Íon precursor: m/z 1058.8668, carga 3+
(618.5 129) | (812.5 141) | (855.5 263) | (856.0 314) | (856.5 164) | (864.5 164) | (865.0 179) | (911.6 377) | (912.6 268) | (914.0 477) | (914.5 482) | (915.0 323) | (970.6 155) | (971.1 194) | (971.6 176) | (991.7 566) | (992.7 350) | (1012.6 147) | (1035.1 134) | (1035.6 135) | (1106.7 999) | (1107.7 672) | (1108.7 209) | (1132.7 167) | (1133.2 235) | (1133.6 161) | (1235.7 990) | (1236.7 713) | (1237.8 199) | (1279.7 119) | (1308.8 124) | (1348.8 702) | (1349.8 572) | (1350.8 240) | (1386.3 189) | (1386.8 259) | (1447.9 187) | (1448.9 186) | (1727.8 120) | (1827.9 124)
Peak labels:
y(6)	618.5
y(9) +PYI	991.7
y(10) +D	1106.7
y(11) +E	1235.7
y(12) +L	1348.8
y(13) +V	1447.9
y(21)^2+	1132.7
b(7)	812.5
b(8) +V	911.6
b(9) +T	1012.6
b(16)	1727.8
b(16)^2+	864.5
b(17)^2+ +V	914.0
b(18)^2+ +L	970.6
b(19)^2+ +E	1035.1
b(16)-H2O^2+	855.5
b(8) 13C	912.6
y(9) 13C	992.7
y(10) 13C	1107.7
y(11) 13C	1236.7
y(12) 13C	1349.8
y(13) 13C	1448.9
What it could be:
- GYIAPYFVTNADDQTAVLEDPYILLTSGK, 90%
PTMs: none
Theoretical neutral mass: 3173.5809 Da
Backbone bonds with an ion: 9 of 28
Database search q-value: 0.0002
Order not fixed by the main ion series: G1-F7, N10-A16, P21-I23, L24-K29

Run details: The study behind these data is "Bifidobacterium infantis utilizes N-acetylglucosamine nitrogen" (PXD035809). Organisms in this study: Bifidobacterium longum subsp. infantis and Bifidobacterium longum subsp. infantis ATCC 15697 = JCM 1222 = DSM 20088. Experimental condition: strain: ATCC 15697 (UMA 272); material: cells; medium: modified MRS with L-cysteine 0.03% only; time: mid-exponential phase. Peptides were generated by digestion with trypsin. The peptides were measured on Orbitrap Fusion. Fragment masses are of low resolution, good to about 0.5 m/z.